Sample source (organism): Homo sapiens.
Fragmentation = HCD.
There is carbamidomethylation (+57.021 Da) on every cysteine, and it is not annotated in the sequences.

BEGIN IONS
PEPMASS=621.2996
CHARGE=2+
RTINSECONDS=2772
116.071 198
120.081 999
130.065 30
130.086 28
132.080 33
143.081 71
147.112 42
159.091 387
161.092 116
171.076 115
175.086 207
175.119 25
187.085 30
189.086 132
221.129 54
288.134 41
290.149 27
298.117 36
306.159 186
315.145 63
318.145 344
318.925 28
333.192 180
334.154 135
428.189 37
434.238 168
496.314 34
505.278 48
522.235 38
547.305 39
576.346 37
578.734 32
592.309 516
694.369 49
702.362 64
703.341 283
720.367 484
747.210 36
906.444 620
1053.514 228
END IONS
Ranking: {"STFWQSATWK": "confident"}
Intensity explained: 84%
Cleavages seen: 8 of 9
Source protein: Netrin-G1 (NTNG1, Q9Y2I2)
Protein positions: 115-124
Species: Homo sapiens
Observed mass: 1240.585 Da
Matched peaks:
120.08: Imm-F
130.09: y1-NH3
147.11: y1
159.09: Imm-W
161.09: a2
171.08: b2-H2O
189.09: b2
288.13: internal TW
306.16: internal FW-CO
315.15: internal WQ
318.15: b3-H2O
333.19: y2
334.15: internal FW
434.24: y3
505.28: y4
522.24: b4
592.31: y5
702.36: y6-H2O
703.34: y6-NH3
720.37: y6
906.44: y7
1053.51: y8